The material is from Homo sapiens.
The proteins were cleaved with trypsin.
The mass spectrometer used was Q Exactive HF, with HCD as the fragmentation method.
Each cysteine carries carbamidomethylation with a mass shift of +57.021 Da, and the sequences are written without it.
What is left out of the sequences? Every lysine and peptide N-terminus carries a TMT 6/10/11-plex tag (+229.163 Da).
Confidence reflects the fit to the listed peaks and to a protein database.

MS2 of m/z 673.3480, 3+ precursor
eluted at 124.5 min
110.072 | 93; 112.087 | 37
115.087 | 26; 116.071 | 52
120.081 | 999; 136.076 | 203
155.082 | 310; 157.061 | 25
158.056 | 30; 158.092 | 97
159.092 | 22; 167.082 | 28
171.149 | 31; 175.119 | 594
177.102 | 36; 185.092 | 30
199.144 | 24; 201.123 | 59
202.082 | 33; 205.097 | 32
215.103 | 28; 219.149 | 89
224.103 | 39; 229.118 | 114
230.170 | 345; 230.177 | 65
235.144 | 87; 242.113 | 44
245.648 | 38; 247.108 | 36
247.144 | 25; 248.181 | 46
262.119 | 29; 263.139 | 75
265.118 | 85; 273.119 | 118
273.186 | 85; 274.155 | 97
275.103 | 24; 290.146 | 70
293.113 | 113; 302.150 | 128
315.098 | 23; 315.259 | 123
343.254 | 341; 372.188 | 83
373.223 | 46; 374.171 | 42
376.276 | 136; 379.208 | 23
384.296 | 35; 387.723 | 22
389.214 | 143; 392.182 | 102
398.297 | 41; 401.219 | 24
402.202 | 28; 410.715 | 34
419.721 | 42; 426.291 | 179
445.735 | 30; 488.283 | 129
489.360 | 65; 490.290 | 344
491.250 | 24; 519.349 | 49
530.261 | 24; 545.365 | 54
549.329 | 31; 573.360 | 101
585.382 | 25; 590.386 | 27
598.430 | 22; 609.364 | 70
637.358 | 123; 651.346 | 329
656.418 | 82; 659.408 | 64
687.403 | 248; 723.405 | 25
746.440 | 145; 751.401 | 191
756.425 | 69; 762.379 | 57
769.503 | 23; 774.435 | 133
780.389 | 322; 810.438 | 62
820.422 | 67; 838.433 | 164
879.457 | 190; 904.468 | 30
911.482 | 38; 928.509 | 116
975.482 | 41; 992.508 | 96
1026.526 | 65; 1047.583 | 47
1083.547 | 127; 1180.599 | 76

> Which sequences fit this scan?
LM(+15.99)FNSPGFVEYVVDR, probability 99%

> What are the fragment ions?
Imm-F = 120.081, y1 = 175.119, cleaved tag = 230.170, b2 = 490.290, b1 = 343.254, y5 = 651.346, y6 = 780.389, internal-PG = 155.082, b4-CH4SO = 687.403, Imm-Y = 136.076, b4 = 751.401, y7 = 879.457, b2-CH4SO = 426.291, b5 = 838.433, y3 = 389.214, b5-CH4SO = 774.435, y4 = 488.283, internal-PGF = 302.150, y9 = 1083.547, a1 = 315.259, b3 = 637.358, y2-NH3 = 273.119, b7-CH4SO = 928.509, internal-VE = 229.118, internal-EY = 293.113, internal-VEY = 392.182, b3-CH4SO = 573.360, y1-NH3 = 158.092, b7 = 992.508, internal-FV-CO = 219.149, internal-YV-CO = 235.144, internal-EY-CO = 265.118, y3-NH3 = 372.188, y10 = 1180.599, internal-YV = 263.139, a3 = 609.364, y2 = 290.146, b5-H2O = 820.422, y8 = 1026.526, a5 = 810.438, internal-VE-CO = 201.123, y6-H2O = 762.379, internal-SPG = 242.113, internal-VEY-H2O = 374.171, b7-NH3 = 975.482, internal-SPG-H2O = 224.103, Imm-R-NH3 = 112.087, internal-GF-CO = 177.102, internal-NS = 202.082, internal-GF = 205.097, internal-VV-CO = 171.149, internal-SP = 185.092, internal-FN = 262.119, internal-SP-H2O = 167.082, internal-VD = 215.103, a4 = 723.405, internal-FV = 247.144, internal-VEYV = 491.250, internal-VV = 199.144, internal-PGFV = 401.219, internal-EY-H2O = 275.103, internal-PGFVE = 530.261